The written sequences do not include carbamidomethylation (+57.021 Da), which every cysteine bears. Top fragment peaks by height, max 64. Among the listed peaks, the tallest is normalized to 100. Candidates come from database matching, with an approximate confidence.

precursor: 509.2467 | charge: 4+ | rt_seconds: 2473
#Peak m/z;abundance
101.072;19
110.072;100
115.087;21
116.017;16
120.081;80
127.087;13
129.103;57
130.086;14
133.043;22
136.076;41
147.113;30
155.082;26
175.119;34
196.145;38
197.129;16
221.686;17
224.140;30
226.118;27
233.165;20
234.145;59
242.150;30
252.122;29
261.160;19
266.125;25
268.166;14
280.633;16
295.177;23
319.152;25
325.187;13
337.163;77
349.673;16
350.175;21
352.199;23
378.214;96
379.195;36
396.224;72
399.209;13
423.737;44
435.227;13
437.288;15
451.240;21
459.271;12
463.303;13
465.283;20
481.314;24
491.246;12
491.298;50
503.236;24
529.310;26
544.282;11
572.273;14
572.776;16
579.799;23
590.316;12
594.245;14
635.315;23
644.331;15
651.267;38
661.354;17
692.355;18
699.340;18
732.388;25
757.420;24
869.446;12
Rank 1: HQAPCGPQAFAHAAVAADSK (99%)
PTMs: only the fixed ones
Molecular formula: C87H132N28O27S
Calculated mass: 2032.9537 Da
Precursor error: +1.9 ppm
Explained intensity: 43%
Organism: Homo sapiens
Peak identities:
  101.072 imm Q
  110.072 imm H
  120.081 imm F
  129.103 y1-H2O
  130.086 y1-NH3
  133.043 imm C(cam)
  147.113 y1
  234.145 y2
  242.150 int. AAV
  266.125 b2
  319.152 b3-H2O
  337.163 b3
  435.227 y9 2+
  491.246 y5
  544.282 y11 2+
  579.799 y12 2+
  590.316 y6
  594.245 b5
  635.315 y13-NH3 2+
  644.331 y7-NH3
  651.267 b6
  661.354 y7
  692.355 y14 2+
  732.388 y8
  869.446 y9

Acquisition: Sample species: Homo sapiens. The sample: material: kidney tissue; method: LC-MS/MS, Q Exactive HF. Digest: trypsin. Spectra were acquired by HCD fragmentation.